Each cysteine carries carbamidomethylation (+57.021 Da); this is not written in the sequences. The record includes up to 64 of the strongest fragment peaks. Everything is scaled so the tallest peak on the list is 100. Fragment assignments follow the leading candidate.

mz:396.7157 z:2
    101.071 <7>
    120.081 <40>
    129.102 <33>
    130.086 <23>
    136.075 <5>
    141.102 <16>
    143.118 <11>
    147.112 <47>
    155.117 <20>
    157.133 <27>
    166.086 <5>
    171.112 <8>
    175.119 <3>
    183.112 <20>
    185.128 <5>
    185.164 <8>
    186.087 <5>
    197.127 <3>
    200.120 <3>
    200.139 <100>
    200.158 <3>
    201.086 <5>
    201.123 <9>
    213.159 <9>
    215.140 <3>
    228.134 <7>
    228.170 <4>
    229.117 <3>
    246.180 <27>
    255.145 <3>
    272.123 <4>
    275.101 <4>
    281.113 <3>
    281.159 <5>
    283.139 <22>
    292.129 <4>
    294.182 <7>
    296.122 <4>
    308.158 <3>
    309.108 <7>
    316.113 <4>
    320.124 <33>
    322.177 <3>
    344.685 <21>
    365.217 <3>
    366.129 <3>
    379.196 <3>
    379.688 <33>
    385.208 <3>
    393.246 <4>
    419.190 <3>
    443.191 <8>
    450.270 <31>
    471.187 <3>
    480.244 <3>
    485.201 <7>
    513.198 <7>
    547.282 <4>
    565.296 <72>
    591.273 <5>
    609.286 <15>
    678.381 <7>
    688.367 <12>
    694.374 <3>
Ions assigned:
147.112  y1
246.180  y2
393.246  y3
450.270  y4
565.296  y5
678.381  y6
228.134  b2
129.102  y1-18
130.086  y1-17
228.170  y2-18
547.282  y5-18
200.139  a2
201.123  int(ID-28)
229.117  int(ID)
320.124  int(DGF)
419.190  int(DGFV)
120.081  imm. F
Leading candidate: NIDGFVK
Estimated confidence: near certain, 99%
Other candidates: none found
Precursor error: -1.1 ppm
Explained intensity: 55%
Backbone bonds with an ion: 6 of 6
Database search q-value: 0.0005

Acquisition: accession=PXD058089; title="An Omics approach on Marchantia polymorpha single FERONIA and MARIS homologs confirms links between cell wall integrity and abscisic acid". The sample was prepared from Marchantia polymorpha. Sample conditions: run type: fraction series; material: thallus with rhizoids; pooled conditions: Tak-1, Tak-2, Mpfer-1, Mpmri-1; extract: strong cation exchange fractionation; fraction: SCX fraction 5. The enzyme used for digestion was trypsin. Spectra were acquired by HCD fragmentation; the instrument was Q Exactive Plus.